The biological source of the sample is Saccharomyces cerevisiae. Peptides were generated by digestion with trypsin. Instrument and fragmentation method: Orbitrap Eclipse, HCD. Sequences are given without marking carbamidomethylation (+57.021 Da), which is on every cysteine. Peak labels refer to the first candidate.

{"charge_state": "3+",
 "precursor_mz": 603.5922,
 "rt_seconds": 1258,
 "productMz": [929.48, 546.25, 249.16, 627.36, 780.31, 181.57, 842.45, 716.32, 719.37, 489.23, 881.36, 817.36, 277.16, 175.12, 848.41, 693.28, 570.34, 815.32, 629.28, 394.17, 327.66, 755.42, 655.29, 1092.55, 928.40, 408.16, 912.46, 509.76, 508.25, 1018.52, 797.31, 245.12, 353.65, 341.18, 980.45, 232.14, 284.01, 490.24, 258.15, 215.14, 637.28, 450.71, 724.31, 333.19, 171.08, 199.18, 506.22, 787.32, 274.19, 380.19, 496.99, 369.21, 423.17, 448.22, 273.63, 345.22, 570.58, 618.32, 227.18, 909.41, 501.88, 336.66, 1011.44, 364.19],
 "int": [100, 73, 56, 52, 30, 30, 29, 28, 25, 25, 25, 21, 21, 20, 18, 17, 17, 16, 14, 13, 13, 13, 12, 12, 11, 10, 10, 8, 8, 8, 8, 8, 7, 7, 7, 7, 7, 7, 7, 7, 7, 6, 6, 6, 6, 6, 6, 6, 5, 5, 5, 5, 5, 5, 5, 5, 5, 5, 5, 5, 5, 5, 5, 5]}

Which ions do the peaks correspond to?
mz,ion
175.12,y_1
232.14,y_2
489.23,y_4
245.12,y_4++
546.25,y_5
273.63,y_5++
693.28,y_6
780.31,y_7
881.36,y_8
380.19,b_3
508.25,b_4
655.29,b_5
815.32,b_6
408.16,b_6++
928.40,b_7
629.28,y_6-CH4SO
716.32,y_7-CH4SO
817.36,y_8-CH4SO
490.24,b_4-H2O
637.28,b_5-H2O
797.31,b_6-H2O
1011.44,b_8-H2O
506.22,b_8-H2O++
215.14,a_2
787.32,a_6

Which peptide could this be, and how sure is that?
ELHQM(+15.99)CLTSM(+15.99)GPCGR (99%)

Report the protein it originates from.
T-complex protein 1 subunit theta (CCT8, P47079), residues 37 to 51.

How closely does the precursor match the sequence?
theoretical_mz=603.5897; error=+4.1 ppm.

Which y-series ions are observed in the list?
y1, y2, y4, y5, y6, y7 and y8.

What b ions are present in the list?
b3, b4, b5, b6 and b7.